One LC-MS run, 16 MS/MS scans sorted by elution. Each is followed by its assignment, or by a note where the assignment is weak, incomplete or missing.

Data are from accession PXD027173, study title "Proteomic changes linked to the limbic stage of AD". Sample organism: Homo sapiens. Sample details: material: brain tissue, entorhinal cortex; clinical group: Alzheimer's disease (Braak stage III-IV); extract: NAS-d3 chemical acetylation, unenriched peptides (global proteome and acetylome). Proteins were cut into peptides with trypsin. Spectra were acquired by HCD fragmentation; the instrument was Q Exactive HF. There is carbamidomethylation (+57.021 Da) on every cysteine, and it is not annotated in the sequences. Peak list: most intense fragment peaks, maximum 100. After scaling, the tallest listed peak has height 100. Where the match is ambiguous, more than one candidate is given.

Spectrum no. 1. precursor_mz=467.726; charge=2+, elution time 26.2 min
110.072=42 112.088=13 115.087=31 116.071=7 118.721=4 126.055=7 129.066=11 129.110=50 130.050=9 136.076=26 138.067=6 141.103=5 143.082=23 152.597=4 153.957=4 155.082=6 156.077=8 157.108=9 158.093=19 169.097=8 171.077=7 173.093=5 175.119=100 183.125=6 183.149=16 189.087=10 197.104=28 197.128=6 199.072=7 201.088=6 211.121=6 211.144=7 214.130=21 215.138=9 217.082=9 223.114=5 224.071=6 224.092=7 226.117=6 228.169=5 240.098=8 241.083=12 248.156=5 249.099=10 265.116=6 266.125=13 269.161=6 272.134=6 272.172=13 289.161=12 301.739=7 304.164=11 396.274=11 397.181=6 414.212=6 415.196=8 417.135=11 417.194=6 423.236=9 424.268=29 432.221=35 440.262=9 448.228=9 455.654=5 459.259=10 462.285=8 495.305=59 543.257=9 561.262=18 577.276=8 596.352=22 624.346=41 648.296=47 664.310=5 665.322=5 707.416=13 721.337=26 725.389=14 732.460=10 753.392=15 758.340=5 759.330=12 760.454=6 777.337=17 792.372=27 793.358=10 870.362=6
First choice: AAAGSELCR [very strong]
Mods: only the fixed ones; Residues whose order the peaks leave open: L7-C8
Labelled peaks:
- 175.119: y1
- 448.228: y3
- 577.276: y4
- 664.310: y5
- 721.337: y6
- 792.372: y7
- 143.082: b2
- 157.108: y1-H2O
- 158.093: y1-NH3
- 115.087: a2
- 112.088: imm(R-NH3)

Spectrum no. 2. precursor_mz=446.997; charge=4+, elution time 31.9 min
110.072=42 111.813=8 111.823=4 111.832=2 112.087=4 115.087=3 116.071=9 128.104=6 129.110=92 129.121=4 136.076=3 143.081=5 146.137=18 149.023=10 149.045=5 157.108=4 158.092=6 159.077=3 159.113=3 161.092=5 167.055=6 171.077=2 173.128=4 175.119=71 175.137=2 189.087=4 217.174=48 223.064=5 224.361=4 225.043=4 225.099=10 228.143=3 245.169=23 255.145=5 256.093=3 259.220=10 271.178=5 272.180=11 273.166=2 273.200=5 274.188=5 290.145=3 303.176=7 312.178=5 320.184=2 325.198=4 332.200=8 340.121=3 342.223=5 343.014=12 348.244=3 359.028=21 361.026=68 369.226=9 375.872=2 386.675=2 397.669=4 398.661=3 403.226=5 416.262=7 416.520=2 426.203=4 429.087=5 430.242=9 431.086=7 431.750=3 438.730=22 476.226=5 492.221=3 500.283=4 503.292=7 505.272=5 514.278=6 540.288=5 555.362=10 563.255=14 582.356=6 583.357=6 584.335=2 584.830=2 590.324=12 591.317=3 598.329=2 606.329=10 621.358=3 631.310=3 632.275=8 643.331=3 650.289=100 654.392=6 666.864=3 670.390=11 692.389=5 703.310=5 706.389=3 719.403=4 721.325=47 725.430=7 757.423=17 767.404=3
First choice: RPAQPHRPSPASSLQR [very strong]
Mods: none; Residues whose order the peaks leave open: R1-A3, P5-S9, P10-A11
Labelled peaks:
- 175.119: y1
- 303.176: y2
- 416.262: y3
- 503.292: y4
- 590.324: y5
- 666.864: y12^2+
- 325.198: b3
- 514.278: b9^2+
- 598.329: b11^2+
- 157.108: y1-H2O
- 158.092: y1-NH3
- 505.272: b9-H2O^2+
- 110.072: imm(H)
- 112.087: imm(R-NH3)

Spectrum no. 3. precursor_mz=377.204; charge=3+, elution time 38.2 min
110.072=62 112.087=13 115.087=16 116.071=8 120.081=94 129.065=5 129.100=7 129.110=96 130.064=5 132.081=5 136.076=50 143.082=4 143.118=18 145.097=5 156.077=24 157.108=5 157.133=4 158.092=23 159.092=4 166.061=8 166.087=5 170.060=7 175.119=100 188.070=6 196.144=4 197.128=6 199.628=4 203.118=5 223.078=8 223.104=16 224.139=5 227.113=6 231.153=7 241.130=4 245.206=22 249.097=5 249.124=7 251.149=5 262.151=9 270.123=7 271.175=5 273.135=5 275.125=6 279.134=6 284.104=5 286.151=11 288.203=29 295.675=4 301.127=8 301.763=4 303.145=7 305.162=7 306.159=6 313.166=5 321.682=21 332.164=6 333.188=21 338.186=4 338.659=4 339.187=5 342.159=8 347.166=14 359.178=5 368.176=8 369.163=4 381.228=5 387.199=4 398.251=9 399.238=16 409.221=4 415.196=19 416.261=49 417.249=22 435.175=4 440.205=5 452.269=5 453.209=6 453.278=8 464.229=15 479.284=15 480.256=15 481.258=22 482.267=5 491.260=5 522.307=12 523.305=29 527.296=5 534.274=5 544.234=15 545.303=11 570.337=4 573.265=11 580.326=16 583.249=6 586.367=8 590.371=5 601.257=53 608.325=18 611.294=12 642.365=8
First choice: REEEGLQLR [weak]; else REEEGIQLR [weak]
Mass alone cannot separate the I and L versions.
Labelled peaks (first sequence):
- 175.119: y1
- 288.203: y2
- 416.261: y3
- 586.367: y5
- 286.151: b2
- 415.196: b3
- 544.234: b4
- 601.257: b5
- 157.108: y1-H2O
- 158.092: y1-NH3
- 271.175: y2-NH3
- 398.251: y3-H2O
- 399.238: y3-NH3
- 583.249: b5-H2O
- 387.199: a3
- 573.265: a5
- 112.087: imm(R-NH3)

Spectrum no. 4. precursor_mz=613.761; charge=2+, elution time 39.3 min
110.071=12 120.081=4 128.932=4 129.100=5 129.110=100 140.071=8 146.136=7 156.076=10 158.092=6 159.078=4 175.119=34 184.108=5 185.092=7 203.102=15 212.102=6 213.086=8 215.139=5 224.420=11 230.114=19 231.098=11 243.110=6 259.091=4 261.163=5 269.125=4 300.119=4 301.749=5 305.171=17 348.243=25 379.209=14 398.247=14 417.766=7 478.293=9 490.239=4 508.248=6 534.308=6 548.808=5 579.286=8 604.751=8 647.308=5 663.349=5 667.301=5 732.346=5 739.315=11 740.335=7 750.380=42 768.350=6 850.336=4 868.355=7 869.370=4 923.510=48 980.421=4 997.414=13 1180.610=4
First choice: QTEECAEGFR [very strong]
Mods: only the fixed ones; Residues whose order the peaks leave open: Q1-T2, G8-F9
Labelled peaks:
- 175.119: y1
- 379.209: y3
- 508.248: y4
- 579.286: y5
- 739.315: y6
- 868.355: y7
- 997.414: y8
- 230.114: b2
- 158.092: y1-NH3
- 490.239: y4-H2O
- 850.336: y7-H2O
- 212.102: b2-H2O
- 213.086: b2-NH3
- 604.751: prec-H2O^2+
- 120.081: imm(F)

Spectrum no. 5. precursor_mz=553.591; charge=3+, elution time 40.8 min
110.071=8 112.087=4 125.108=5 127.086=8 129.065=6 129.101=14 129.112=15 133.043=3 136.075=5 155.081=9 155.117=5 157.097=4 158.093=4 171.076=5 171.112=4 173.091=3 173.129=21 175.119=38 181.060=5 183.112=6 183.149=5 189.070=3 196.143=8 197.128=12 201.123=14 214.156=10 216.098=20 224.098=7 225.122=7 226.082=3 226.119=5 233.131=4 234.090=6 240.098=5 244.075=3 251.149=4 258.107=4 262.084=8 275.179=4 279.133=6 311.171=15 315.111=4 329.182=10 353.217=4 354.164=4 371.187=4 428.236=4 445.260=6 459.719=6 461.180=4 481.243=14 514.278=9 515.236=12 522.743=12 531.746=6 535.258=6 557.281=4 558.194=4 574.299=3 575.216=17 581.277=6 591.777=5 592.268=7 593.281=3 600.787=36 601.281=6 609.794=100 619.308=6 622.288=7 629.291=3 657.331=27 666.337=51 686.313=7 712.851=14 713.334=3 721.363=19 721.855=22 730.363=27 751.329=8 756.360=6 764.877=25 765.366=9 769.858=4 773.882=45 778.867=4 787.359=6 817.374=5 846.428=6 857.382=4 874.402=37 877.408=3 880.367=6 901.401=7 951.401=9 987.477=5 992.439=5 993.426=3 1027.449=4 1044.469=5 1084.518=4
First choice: CTAQNPLGSTDTHTR [very strong]
Mods: only the fixed ones; Residues whose order the peaks leave open: C1-T2, A3-Q4, S9-T10, T12-T14
Labelled peaks:
- 175.119: y1
- 514.278: y4
- 629.291: y5
- 817.374: y7
- 874.402: y8
- 987.477: y9
- 1084.518: y10
- 262.084: b2
- 461.180: b4
- 575.216: b5
- 158.093: y1-NH3
- 713.334: y6-NH3
- 857.382: y8-NH3
- 244.075: b2-H2O
- 315.111: b3-H2O
- 558.194: b5-NH3
- 133.043: a1
- 234.090: a2
- 110.071: imm(H)
- 112.087: imm(R-NH3)
- 129.112: imm(R)

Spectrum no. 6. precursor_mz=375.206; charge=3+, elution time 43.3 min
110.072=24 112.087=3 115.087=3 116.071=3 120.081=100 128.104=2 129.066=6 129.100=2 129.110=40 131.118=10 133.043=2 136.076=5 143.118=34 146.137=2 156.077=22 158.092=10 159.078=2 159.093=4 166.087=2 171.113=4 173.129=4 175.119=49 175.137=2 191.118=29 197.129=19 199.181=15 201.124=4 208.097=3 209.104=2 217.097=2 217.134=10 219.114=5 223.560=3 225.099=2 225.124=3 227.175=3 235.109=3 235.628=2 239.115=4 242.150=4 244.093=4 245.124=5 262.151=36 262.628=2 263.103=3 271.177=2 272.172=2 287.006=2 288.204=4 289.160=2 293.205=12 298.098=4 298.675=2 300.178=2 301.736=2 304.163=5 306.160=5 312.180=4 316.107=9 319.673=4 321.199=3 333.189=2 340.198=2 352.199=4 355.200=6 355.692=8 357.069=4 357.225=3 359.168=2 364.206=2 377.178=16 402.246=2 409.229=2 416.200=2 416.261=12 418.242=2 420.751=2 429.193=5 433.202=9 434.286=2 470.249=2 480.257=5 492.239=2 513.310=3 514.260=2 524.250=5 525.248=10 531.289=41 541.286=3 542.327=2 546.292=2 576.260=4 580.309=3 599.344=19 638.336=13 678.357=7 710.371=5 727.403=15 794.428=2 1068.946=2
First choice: LQPFPAHASR [very strong]
Mods: none; Residues whose order the peaks leave open: L1-Q2, P3-F4
Labelled peaks:
- 175.119: y1
- 262.151: y2
- 333.189: y3
- 470.249: y4
- 235.628: y4^2+
- 541.286: y5
- 638.336: y6
- 319.673: y6^2+
- 242.150: b2
- 158.092: y1-NH3
- 245.124: y2-NH3
- 225.124: b2-NH3
- 110.072: imm(H)
- 112.087: imm(R-NH3)
- 120.081: imm(F)

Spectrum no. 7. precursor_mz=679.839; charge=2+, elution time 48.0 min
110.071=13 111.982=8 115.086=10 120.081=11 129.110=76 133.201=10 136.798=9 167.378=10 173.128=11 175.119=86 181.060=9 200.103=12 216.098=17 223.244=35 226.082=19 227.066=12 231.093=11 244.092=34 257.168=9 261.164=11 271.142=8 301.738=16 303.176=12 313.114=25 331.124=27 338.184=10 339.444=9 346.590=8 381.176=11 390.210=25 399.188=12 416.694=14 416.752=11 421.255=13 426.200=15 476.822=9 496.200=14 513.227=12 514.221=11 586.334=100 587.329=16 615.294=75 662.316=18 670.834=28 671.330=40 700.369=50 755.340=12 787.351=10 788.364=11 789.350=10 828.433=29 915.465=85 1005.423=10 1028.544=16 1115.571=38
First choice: QDSLSQNPVSQR [very strong]
Mods: none; Residues whose order the peaks leave open: Q1-D2, P8-V9
Labelled peaks:
- 175.119: y1
- 303.176: y2
- 390.210: y3
- 586.334: y5
- 700.369: y6
- 828.433: y7
- 915.465: y8
- 1028.544: y9
- 1115.571: y10
- 244.092: b2
- 331.124: b3
- 226.082: b2-H2O
- 227.066: b2-NH3
- 313.114: b3-H2O
- 426.200: b4-H2O
- 513.227: b5-H2O
- 514.221: b5-NH3
- 755.340: b7-H2O
- 216.098: a2
- 670.834: prec-H2O^2+
- 671.330: prec-NH3^2+

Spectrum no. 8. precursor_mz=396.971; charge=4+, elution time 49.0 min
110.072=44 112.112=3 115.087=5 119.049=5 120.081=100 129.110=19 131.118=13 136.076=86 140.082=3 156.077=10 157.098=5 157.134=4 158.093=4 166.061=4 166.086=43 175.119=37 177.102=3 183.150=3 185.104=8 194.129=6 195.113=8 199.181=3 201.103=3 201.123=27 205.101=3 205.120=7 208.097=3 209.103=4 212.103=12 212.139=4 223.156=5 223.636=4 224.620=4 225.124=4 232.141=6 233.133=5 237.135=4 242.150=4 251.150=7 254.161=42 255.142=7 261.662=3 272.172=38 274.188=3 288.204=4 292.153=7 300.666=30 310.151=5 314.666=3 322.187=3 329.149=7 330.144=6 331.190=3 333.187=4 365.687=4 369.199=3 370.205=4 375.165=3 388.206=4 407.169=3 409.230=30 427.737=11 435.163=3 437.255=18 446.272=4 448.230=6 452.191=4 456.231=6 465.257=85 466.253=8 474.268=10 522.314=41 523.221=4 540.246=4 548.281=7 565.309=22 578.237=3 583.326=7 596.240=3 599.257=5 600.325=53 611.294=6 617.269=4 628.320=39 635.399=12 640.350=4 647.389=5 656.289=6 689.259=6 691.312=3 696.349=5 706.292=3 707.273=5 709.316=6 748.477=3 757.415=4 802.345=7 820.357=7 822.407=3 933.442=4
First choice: LQGEHQGSLIIHPR [very strong]
Mods: none; Residues whose order the peaks leave open: L1-Q2, G3-S8
Labelled peaks:
- 175.119: y1
- 272.172: y2
- 409.230: y3
- 205.120: y3^2+
- 522.314: y4
- 261.662: y4^2+
- 635.399: y5
- 748.477: y6
- 242.150: b2
- 158.093: y1-NH3
- 254.161: y2-H2O
- 225.124: b2-NH3
- 820.357: b8-NH3
- 933.442: b9-NH3
- 452.191: int QGEH
- 110.072: imm(H)

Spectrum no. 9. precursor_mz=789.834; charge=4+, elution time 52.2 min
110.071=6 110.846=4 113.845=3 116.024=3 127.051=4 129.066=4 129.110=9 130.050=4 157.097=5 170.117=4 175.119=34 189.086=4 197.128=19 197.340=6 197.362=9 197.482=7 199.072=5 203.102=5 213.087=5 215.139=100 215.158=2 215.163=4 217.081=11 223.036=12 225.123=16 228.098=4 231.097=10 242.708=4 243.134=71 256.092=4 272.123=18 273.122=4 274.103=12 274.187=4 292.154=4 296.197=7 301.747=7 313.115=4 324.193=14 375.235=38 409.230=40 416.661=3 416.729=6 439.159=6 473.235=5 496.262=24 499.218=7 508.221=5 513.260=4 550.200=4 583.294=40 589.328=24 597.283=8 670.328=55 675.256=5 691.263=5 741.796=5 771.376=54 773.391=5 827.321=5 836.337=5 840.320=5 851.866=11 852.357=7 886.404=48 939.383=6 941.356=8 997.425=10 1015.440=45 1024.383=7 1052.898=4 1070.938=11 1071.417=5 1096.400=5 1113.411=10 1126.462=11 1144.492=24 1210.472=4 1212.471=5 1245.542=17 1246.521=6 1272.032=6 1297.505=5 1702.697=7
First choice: ELVGDTGSQEGDHEPSGSETEEDTSSSPHR [strong]
Mods: none; Residues whose order the peaks leave open: E1-L2, V3-E10, G11-E14, P15-E19, P28-H29
Labelled peaks:
- 175.119: y1
- 409.230: y3
- 496.262: y4
- 583.294: y5
- 292.154: y5^2+
- 670.328: y6
- 771.376: y7
- 886.404: y8
- 1015.440: y9
- 508.221: y9^2+
- 1144.492: y10
- 1245.542: y11
- 1702.697: y16
- 851.866: y16^2+
- 1070.938: y20^2+
- 243.134: b2
- 997.425: y9-H2O
- 499.218: y9-H2O^2+
- 1126.462: y10-H2O
- 225.123: b2-H2O
- 324.193: b3-H2O
- 597.283: b6-H2O
- 215.139: a2
- 157.097: int VG
- 189.086: int TS
- 199.072: int DT-H2O
- 203.102: int ET-CO
- 213.087: int ET-H2O
- 217.081: int DT
- 231.097: int ET
- 256.092: int GDT-H2O
- 272.123: int VGD
- 274.103: int GDT
- 439.159: int EGDH
- 110.071: imm(H)

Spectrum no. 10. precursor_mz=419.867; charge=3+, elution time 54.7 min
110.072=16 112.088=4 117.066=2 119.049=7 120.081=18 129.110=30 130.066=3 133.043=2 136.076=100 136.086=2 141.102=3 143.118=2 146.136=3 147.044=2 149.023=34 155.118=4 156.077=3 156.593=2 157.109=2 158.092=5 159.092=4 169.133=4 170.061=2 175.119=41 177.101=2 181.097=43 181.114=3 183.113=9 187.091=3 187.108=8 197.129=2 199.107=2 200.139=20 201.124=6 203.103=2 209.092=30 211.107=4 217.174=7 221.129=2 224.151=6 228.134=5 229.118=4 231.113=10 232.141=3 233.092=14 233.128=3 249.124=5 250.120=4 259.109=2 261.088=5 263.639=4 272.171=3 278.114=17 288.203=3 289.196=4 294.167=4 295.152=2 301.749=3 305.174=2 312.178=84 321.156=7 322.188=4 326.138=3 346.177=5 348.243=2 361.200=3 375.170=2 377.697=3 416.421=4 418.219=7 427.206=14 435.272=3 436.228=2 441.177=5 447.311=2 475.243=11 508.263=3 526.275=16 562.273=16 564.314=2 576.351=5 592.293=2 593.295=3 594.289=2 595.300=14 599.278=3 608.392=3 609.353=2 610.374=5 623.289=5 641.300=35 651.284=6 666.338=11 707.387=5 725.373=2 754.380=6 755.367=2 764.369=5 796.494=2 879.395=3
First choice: EPYNIDVDHR [very strong]
Mods: none; Residues whose order the peaks leave open: E1-N4
Labelled peaks:
- 175.119: y1
- 312.178: y2
- 156.593: y2^2+
- 427.206: y3
- 526.275: y4
- 263.639: y4^2+
- 641.300: y5
- 321.156: y5^2+
- 754.380: y6
- 377.697: y6^2+
- 157.109: y1-H2O
- 158.092: y1-NH3
- 294.167: y2-H2O
- 295.152: y2-NH3
- 508.263: y4-H2O
- 623.289: y5-H2O
- 209.092: b2-H2O
- 599.278: b5-H2O
- 199.107: a2
- 200.139: int NI-CO
- 201.124: int ID-CO
- 228.134: int NI
- 229.118: int ID
- 250.120: int YN-CO
- 278.114: int YN
- 375.170: int PYN
- 110.072: imm(H)
- 112.088: imm(R-NH3)
- 136.076: imm(Y)

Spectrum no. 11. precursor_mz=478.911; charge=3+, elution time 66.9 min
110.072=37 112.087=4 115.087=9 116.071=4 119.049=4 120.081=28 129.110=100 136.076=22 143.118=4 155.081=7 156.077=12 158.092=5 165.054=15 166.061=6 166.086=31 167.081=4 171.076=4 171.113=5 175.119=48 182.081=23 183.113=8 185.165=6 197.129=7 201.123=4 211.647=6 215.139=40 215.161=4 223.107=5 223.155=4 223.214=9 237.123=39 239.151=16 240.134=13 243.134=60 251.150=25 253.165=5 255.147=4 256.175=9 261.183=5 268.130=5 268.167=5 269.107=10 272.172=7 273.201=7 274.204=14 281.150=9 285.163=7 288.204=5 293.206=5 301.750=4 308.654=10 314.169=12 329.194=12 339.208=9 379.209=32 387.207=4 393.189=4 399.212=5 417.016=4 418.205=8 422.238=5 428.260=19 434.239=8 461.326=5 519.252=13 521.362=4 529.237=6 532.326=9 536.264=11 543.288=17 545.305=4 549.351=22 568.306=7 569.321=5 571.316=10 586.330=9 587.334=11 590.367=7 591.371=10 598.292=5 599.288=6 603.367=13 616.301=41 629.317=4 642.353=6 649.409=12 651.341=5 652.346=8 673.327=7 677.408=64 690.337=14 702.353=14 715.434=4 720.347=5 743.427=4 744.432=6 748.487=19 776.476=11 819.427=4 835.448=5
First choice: MHPGLPSVPTQDR [very strong]
Mods: none; Residues whose order the peaks leave open: P3-L5, P6-S7, Q11-D12
Labelled peaks:
- 175.119: y1
- 418.205: y3
- 519.252: y4
- 616.301: y5
- 308.654: y5^2+
- 652.346: y12^2+
- 269.107: b2
- 536.264: b5
- 720.347: b7
- 819.427: b8
- 158.092: y1-NH3
- 598.292: y5-H2O
- 599.288: y5-NH3
- 393.189: y7-NH3^2+
- 110.072: imm(H)
- 112.087: imm(R-NH3)

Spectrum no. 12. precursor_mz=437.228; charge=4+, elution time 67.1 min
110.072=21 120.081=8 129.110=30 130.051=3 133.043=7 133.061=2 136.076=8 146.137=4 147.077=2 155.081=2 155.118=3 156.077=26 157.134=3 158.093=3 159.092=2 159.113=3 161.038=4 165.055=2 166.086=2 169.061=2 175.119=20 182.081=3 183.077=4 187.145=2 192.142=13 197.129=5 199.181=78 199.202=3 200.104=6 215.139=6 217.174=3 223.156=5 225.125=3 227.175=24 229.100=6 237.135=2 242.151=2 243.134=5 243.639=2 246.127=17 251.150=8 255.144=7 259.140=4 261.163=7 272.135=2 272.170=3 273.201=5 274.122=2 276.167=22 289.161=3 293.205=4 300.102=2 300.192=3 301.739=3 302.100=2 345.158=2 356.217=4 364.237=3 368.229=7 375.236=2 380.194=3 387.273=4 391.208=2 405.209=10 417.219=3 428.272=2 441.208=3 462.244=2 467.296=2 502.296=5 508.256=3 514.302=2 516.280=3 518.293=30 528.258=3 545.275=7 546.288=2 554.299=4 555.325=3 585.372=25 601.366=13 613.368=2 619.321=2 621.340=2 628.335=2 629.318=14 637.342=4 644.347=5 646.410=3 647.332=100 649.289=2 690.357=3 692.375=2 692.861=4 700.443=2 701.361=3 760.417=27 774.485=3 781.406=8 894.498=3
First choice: CLAQELHLHVQQNR [very strong]
Mods: only the fixed ones; Residues whose order the peaks leave open: C1-L2, E5-L6
Labelled peaks:
- 175.119: y1
- 289.161: y2
- 417.219: y3
- 545.275: y4
- 644.347: y5
- 781.406: y6
- 391.208: y6^2+
- 894.498: y7
- 516.280: y8^2+
- 637.342: y10^2+
- 701.361: y11^2+
- 274.122: b2
- 345.158: b3
- 158.093: y1-NH3
- 272.135: y2-NH3
- 528.258: y4-NH3
- 628.335: y10-H2O^2+
- 692.375: y11-H2O^2+
- 692.861: y11-NH3^2+
- 133.043: a1
- 246.127: a2
- 110.072: imm(H)

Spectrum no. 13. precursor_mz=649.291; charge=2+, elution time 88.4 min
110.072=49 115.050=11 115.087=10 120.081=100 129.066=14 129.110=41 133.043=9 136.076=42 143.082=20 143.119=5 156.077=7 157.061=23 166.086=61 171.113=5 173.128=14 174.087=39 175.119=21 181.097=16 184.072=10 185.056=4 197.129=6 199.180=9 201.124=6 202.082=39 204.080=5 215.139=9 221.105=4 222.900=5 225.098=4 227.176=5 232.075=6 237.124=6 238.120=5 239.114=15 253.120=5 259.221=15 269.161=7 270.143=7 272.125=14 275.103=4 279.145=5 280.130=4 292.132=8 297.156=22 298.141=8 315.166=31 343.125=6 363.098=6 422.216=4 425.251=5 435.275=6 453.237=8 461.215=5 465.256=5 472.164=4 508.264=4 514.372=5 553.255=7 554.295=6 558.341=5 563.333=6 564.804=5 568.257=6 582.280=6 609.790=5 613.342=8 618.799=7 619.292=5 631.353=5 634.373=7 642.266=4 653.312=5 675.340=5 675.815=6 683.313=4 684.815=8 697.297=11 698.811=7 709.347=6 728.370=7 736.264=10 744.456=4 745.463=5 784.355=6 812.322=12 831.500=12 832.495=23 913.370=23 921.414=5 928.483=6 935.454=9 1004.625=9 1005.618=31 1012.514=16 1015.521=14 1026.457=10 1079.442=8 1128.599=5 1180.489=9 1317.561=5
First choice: AAELTDEDFMR [very strong]
Mods: none; Residues whose order the peaks leave open: D8-M10
Labelled peaks:
- 175.119: y1
- 568.257: y4
- 697.297: y5
- 812.322: y6
- 913.370: y7
- 1026.457: y8
- 143.082: b2
- 272.125: b3
- 115.087: a2
- 120.081: imm(F)

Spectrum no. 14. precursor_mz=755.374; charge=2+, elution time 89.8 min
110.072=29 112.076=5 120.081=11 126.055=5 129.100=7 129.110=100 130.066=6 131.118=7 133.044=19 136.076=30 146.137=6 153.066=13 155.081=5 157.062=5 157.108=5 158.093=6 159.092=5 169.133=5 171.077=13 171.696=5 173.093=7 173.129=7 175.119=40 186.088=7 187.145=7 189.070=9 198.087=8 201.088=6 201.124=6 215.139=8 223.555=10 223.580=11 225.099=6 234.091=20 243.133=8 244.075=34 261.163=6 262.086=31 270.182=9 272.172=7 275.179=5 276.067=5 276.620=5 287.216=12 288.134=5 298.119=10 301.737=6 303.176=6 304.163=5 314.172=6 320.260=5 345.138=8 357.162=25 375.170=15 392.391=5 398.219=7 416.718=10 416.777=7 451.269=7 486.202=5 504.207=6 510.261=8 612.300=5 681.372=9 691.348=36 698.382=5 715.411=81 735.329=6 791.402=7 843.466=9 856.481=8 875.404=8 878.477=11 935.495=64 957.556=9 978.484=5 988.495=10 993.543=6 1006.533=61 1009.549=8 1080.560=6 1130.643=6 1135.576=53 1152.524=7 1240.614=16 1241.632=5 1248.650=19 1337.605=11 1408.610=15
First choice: CTIEAGYPGVLSSR [very strong]
Mods: only the fixed ones; Residues whose order the peaks leave open: C1-T2, P8-S13
Labelled peaks:
- 175.119: y1
- 715.411: y7
- 878.477: y8
- 935.495: y9
- 1006.533: y10
- 1135.576: y11
- 1248.650: y12
- 262.086: b2
- 375.170: b3
- 504.207: b4
- 157.108: y1-H2O
- 158.093: y1-NH3
- 698.382: y7-NH3
- 244.075: b2-H2O
- 357.162: b3-H2O
- 486.202: b4-H2O
- 133.044: a1
- 234.091: a2
- 155.081: int PG
- 173.093: int EA-CO
- 173.129: int LS-CO
- 187.145: int TI-CO
- 201.088: int EA
- 201.124: int LS
- 215.139: int TI
- 243.133: int IE
- 270.182: int GVL
- 314.172: int IEA
- 136.076: imm(Y)

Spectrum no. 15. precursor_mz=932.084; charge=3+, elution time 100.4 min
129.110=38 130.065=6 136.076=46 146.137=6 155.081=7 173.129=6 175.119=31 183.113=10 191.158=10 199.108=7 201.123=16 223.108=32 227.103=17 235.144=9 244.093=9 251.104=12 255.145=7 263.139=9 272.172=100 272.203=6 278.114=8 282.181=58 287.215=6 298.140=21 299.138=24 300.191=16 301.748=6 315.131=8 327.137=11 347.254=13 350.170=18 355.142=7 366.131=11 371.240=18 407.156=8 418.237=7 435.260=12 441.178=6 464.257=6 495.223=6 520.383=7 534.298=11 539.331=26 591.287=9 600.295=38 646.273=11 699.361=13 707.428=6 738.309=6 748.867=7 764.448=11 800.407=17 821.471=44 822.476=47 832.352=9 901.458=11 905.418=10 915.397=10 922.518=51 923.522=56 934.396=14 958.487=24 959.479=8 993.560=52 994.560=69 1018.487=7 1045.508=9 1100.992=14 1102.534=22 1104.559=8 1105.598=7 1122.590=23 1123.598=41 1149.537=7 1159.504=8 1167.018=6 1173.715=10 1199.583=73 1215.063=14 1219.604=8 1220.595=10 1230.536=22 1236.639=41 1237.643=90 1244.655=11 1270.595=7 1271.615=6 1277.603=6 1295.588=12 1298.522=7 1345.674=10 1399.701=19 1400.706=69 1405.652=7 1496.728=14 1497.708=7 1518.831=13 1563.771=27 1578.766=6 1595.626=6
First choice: SYDPPCPGHWTPEAPGSGTTCPGLPR [very strong]
Mods: only the fixed ones; Residues whose order the peaks leave open: S1-Y2, P4-T11, P12-A14, P22-L24
Labelled peaks:
- 175.119: y1
- 272.172: y2
- 539.331: y5
- 699.361: y6
- 800.407: y7
- 901.458: y8
- 958.487: y9
- 1045.508: y10
- 1102.534: y11
- 1199.583: y12
- 600.295: y12^2+
- 1496.728: y15
- 748.867: y15^2+
- 1215.063: y23^2+
- 251.104: b2
- 366.131: b3
- 1298.522: b11
- 255.145: y2-NH3
- 591.287: y12-H2O^2+
- 223.108: a2
- 298.140: int PEA
- 355.142: int PPC
- 646.273: int PPCPGH
- 136.076: imm(Y)

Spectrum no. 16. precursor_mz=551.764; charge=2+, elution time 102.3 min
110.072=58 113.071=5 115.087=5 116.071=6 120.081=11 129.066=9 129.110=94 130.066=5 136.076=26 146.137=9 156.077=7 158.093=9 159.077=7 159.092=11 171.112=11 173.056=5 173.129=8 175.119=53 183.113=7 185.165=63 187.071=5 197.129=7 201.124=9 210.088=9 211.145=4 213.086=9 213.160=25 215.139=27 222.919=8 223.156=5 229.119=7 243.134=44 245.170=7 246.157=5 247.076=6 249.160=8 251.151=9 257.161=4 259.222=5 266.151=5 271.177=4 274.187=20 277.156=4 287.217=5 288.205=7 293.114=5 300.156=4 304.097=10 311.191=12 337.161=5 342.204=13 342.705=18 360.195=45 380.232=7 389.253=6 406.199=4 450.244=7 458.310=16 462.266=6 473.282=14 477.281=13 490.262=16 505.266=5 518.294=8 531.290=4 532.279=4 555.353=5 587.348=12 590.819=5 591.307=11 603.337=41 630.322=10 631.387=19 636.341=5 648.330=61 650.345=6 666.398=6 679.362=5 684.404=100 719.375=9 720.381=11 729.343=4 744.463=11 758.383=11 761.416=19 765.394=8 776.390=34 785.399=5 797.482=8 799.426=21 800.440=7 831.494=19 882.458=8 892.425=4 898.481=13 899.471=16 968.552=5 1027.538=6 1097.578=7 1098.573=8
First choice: DGMDPEGLLR [very strong]
Mods: none; Residues whose order the peaks leave open: D1-G2, G7-L8
Labelled peaks:
- 175.119: y1
- 288.205: y2
- 458.310: y4
- 587.348: y5
- 684.404: y6
- 342.705: y6^2+
- 799.426: y7
- 173.056: b2
- 304.097: b3
- 158.093: y1-NH3
- 271.177: y2-NH3
- 666.398: y6-H2O